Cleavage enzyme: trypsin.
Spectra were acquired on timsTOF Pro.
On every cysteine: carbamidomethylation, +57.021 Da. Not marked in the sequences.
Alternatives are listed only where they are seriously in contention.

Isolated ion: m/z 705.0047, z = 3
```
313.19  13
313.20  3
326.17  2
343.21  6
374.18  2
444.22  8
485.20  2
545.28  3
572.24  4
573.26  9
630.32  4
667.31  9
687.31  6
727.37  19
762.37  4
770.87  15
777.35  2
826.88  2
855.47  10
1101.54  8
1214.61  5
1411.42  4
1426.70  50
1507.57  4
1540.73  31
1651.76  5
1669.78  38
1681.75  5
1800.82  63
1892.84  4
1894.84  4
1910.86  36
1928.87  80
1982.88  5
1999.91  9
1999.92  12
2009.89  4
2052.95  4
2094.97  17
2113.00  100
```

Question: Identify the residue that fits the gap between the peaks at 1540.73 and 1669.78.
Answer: A difference of 129.05 is observed; it matches glutamate (E), residue mass 129.04.

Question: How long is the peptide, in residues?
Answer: Length: 19 residues.

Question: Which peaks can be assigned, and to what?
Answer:
343.21  y3
630.32  y6
727.37  y7
855.47  y8
1101.54  y10
1214.61  y11
1426.70  y13
1540.73  y14
770.87  y14 2+
1669.78  y15
1800.82  y16
1928.87  y17
1999.92  y18
667.31  y18 3+
313.19  b3
444.22  b4
573.26  b5
687.31  b6
1651.76  y15-H2O
826.88  y15-NH3 2+
1910.86  y17-H2O
1982.88  y18-NH3
777.35  b14-NH3 2+
545.28  a5
2113.00  prec
326.17  int. PDL
572.24  int. PDLMD

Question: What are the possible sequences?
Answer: LAQMENPDLMDKPSAEPAR
ID confidence: secure